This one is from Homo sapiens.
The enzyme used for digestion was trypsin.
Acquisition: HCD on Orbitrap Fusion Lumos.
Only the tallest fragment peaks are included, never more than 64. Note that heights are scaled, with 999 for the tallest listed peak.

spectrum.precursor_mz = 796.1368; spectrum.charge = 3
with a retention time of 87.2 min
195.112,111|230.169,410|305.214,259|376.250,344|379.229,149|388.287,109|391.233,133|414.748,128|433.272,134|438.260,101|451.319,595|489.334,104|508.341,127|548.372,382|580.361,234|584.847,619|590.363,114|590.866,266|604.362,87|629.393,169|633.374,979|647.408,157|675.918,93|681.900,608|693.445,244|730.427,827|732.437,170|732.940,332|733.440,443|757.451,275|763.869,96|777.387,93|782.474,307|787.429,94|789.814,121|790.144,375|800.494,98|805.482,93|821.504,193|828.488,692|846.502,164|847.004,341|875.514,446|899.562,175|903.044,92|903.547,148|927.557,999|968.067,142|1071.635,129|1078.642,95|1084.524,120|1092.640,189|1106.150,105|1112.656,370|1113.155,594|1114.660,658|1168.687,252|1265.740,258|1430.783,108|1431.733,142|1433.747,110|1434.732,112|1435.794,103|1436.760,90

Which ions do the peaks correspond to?
195.112 internal PP
305.214 cleaved tag
376.250 b1
391.233 internal VPPP
433.272 b2
438.260 y5²⁺
451.319 y1
548.372 y2
584.847 y8²⁺
629.393 b4
633.374 y9²⁺
681.900 y10²⁺
730.427 y11²⁺
757.451 b5
800.494 a6
828.488 b6
875.514 y5
899.562 a7
927.557 b7
1071.635 y7
1168.687 y8
1265.740 y9

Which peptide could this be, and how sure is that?
1) (+304.21)-AGPVQAVPPPPPVPTEPK(+304.21) (confident, 99%)